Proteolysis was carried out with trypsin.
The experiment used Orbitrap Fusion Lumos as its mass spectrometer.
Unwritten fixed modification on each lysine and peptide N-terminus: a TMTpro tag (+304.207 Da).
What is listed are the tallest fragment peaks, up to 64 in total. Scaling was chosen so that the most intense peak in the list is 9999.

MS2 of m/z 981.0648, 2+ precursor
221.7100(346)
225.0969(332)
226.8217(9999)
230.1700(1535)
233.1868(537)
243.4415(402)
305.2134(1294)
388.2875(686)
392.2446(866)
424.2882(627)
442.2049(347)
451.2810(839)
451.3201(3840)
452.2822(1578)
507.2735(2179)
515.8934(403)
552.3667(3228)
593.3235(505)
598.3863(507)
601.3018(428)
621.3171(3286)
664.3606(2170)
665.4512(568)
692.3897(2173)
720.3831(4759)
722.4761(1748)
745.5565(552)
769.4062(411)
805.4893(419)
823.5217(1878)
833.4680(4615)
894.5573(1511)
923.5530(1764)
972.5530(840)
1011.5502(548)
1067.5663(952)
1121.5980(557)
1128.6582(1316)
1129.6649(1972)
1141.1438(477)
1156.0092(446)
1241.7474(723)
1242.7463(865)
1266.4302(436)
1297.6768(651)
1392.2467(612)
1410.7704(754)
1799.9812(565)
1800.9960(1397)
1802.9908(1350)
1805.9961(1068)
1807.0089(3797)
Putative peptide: SDNVIFSATGITK
How sure: 99%
Competing matches: nothing close
Mods: only the fixed ones | Formula: C75[13C]14H147N17[15N]4O27 | Monoisotopic mass: 1960.1126 Da | Precursor mass error: +1.2 ppm | Cleavages seen: 11 of 12 | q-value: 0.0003 | Neutral mass: 1960.115 Da | Order taken from the database: F6-S7
Matched peaks: cleaved tag = 305.2134, b1+ = 392.2446, y1+ = 451.3201, b2+ = 507.2735, y2+ = 552.3667, a3+ = 593.3235, b3+ = 621.3171, y3+ = 665.4512, a4+ = 692.3897, b4+ = 720.3831, y4+ = 722.4761, y5+ = 823.5217, b5+ = 833.4680, y6+ = 894.5573, prec-NH3++ = 972.5530, b7+ = 1067.5663, y8+ = 1128.6582, y9+ = 1241.7474, y9+ M+1 = 1242.7463